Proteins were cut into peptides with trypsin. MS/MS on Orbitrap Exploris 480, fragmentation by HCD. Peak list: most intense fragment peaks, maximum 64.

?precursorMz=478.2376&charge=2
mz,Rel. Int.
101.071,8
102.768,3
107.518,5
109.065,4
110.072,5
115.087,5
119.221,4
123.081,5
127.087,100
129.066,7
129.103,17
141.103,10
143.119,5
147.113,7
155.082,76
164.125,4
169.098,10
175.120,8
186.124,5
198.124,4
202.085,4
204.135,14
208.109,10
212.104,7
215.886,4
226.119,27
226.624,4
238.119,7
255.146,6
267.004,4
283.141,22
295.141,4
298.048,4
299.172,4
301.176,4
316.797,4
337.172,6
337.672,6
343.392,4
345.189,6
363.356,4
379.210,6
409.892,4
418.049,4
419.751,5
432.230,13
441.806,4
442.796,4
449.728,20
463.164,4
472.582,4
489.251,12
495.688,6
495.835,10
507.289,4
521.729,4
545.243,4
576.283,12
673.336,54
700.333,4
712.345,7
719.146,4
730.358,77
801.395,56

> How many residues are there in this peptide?
A total of 11 residues.

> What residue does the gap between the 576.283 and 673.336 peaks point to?
Difference 97.053, in line with proline (P) (residue mass 97.053).

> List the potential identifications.
GPAGPSGPMGK (very strong, 99%)

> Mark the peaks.
127.087: a2
730.358: y8
155.082: b2
801.395: y9
673.336: y7
226.119: b3
283.141: b4
449.728: y10++
129.103: y1-H2O
204.135: y2
432.230: y4
489.251: y5
576.283: y6
208.109: b3-H2O
169.098: int PA
141.103: int PA-CO
101.071: int AG-CO
712.345: y8-H2O
147.113: y1
129.066: int AG
337.172: y7++
255.146: a4
186.124: y2-H2O
198.124: a3

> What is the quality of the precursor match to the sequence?
The deviation from the calculated m/z of 478.2369 is +1.4 ppm.